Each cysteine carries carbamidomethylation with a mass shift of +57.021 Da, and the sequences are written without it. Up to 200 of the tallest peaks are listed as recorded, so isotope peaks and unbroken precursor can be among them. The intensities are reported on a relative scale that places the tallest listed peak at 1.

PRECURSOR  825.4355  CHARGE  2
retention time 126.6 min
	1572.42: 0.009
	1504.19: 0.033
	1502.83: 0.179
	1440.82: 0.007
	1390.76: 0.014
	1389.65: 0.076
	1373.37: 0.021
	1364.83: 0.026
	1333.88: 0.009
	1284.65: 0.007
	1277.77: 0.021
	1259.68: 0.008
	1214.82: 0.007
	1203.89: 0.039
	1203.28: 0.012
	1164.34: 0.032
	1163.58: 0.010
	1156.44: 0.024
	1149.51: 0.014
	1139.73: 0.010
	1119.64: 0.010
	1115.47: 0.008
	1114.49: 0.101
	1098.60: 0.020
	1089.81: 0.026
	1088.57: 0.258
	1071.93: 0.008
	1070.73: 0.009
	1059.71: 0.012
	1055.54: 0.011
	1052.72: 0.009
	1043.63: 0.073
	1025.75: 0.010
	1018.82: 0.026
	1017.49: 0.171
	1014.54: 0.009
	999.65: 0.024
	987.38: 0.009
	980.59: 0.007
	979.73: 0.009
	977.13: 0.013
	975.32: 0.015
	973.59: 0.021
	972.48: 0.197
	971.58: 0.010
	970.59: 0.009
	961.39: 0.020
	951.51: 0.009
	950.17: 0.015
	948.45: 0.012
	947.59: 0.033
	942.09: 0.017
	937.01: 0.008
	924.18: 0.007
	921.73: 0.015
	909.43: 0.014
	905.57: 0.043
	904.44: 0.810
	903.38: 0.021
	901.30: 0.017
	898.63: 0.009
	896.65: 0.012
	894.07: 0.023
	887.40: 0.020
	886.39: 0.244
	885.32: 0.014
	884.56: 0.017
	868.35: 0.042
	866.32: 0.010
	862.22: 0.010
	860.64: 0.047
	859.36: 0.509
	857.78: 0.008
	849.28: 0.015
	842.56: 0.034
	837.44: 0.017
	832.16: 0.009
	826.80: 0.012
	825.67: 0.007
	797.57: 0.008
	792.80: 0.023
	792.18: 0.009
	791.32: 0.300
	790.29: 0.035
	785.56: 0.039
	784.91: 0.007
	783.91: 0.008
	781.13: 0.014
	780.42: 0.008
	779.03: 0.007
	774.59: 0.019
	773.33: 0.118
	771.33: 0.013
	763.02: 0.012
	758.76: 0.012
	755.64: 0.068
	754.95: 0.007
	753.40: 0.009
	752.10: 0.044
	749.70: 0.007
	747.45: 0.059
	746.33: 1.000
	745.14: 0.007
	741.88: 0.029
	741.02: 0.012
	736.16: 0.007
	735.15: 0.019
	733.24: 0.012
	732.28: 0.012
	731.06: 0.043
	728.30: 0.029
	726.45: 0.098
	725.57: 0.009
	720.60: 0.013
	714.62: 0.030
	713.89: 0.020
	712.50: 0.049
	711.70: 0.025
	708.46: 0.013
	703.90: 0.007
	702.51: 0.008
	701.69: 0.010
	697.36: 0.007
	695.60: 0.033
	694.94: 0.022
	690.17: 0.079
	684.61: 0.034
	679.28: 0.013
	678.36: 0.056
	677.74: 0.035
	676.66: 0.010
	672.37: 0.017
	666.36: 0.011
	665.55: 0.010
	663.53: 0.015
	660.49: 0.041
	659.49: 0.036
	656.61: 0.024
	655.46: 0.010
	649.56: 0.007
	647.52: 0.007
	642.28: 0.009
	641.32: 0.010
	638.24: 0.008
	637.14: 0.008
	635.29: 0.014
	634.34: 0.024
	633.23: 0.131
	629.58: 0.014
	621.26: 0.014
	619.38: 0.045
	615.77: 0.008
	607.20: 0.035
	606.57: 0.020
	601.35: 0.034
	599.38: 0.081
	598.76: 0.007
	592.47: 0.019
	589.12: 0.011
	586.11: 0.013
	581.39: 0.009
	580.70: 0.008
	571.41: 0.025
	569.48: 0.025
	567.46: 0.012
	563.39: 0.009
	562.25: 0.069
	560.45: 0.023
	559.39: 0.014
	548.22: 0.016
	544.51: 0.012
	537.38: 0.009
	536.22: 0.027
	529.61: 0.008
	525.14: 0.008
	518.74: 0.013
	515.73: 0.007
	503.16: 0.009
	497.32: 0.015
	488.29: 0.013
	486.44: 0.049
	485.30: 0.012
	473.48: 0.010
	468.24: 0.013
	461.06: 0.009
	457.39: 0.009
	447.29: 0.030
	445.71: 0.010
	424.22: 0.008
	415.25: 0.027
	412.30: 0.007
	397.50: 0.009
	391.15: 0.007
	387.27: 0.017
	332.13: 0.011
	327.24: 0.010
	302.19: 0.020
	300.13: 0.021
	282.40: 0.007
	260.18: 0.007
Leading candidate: LATSYAALILADEGIE (prob. 99%)
Precursor mass error: +0.3 ppm | Explained intensity: 62% | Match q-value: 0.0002 | Organism: Schizosaccharomyces pombe | Precursor neutral mass: 1648.856 Da | Order taken from the database: L1-Y5, E13-G14
Fragment ions:
447.29,y4
562.25,y5
633.23,y6
746.33,y7
859.36,y8
972.48,y9
1043.63,y10
1114.49,y11
536.22,b5
607.20,b6
678.36,b7
791.32,b8
904.44,b9
1017.49,b10
1088.57,b11
1389.65,b14
1502.83,b15
300.13,y3-H2O
728.30,y7-H2O
773.33,b8-H2O
886.39,b9-H2O
999.65,b10-H2O
537.38,b5 M+1
563.39,y5 M+1
634.34,y6 M+1
679.28,b7 M+1
747.45,y7 M+1
792.18,b8 M+1
887.40,b9-H2O M+1
905.57,b9 M+1
973.59,y9 M+1
1115.47,y11 M+1
1390.76,b14 M+1

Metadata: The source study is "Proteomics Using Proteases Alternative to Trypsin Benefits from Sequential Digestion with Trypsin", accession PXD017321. Sample from Schizosaccharomyces pombe OY26. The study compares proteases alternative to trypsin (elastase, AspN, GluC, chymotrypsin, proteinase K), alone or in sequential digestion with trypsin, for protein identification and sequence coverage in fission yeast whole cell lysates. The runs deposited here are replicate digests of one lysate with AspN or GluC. Experimental condition: strain: oy26; material: whole cell lysate; extract: in-gel digest with GluC. The protease used was Glu-C. Precursors were fragmented using CID; instrument: LTQ Orbitrap Elite. MS2 resolution: low (0.5 m/z tolerance).